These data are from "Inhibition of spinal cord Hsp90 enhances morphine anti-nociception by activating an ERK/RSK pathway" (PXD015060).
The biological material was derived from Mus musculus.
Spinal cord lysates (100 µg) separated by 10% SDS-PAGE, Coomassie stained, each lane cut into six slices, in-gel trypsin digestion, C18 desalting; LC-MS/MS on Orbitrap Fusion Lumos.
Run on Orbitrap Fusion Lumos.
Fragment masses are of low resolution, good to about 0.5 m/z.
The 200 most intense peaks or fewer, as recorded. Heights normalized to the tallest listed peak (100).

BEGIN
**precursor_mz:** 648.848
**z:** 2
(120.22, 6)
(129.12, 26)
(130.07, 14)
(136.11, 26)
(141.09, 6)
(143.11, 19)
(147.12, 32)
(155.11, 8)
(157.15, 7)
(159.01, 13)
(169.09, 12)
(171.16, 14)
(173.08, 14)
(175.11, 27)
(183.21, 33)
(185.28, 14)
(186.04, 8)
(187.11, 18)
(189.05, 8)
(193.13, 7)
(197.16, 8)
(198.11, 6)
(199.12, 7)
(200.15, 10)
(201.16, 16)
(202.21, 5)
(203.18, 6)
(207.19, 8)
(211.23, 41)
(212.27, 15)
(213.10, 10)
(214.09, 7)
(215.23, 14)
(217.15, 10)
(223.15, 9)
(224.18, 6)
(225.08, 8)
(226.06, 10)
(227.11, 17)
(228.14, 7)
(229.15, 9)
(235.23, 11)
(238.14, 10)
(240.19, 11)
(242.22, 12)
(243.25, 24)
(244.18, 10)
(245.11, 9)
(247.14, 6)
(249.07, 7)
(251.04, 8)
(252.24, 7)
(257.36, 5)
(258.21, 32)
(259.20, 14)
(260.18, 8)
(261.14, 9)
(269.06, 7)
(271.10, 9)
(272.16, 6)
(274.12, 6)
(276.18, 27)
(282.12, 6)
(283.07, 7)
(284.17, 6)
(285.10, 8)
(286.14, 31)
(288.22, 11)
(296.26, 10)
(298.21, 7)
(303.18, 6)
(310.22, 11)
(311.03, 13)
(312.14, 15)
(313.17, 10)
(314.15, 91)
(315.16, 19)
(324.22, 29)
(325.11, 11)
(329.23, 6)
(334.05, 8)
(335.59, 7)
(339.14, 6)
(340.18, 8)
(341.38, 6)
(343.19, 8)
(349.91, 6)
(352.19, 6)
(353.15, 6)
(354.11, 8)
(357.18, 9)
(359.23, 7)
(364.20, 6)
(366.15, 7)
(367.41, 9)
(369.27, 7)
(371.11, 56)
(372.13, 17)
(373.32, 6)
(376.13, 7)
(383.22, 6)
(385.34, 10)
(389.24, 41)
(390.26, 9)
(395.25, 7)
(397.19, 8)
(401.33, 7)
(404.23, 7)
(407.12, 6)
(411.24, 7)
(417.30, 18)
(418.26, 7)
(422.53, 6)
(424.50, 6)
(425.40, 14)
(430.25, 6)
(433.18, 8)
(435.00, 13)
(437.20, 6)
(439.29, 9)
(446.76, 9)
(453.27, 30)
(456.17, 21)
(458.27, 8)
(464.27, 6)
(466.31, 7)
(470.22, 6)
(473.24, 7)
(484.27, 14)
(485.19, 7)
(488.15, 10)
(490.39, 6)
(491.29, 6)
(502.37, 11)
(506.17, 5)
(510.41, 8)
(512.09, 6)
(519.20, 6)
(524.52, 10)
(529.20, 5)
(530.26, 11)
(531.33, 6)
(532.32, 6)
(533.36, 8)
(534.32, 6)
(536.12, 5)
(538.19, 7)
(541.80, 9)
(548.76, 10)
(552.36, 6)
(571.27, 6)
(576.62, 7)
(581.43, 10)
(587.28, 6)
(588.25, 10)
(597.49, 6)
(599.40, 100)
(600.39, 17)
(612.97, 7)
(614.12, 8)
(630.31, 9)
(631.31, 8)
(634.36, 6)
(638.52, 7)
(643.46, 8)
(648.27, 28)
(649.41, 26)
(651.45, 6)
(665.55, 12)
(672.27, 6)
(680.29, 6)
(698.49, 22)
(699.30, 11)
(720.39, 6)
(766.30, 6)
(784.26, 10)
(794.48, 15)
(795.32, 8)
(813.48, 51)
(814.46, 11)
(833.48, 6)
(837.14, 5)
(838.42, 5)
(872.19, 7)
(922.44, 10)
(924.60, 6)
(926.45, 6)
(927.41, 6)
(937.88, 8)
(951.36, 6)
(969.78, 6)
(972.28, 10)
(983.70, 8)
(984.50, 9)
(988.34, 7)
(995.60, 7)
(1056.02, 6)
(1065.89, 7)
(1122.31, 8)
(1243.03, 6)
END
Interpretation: [-17.0265]-QAMGLDVPIIEK, probability 0.99
Modifications: ammonia loss on the N-terminus
Formula: C58H97N13O18S
Monoisotopic mass: 1295.6795 Da
Intensity explained: 29%
Backbone bonds with an ion: 10 of 11
Protein: Phosphatidylinositide phosphatase SAC2 (Inpp5f, Q8CDA1)
Protein positions: 735-746
Stretches of unproven order: Q1-A2
What each peak is: 599.40 (y5) | 314.15 (b3) | 371.11 (b4) | 813.48 (y7) | 389.24 (y3) | 183.21 (b2) | 258.21 (y2-H2O) | 147.12 (y1) | 286.14 (a3) | 276.18 (y2) | 129.12 (y1-H2O) | 698.49 (y6) | 372.13 (b4 13C) | 600.39 (y5 13C) | 484.27 (b5) | 502.37 (y4) | 814.46 (y7 13C) | 699.30 (y6 13C) | 581.43 (y5-H2O) | 390.26 (y3 13C) | 343.19 (a4) | 354.11 (b4-NH3) | 155.11 (a2) | 466.31 (b5-H2O) | 680.29 (b7-H2O)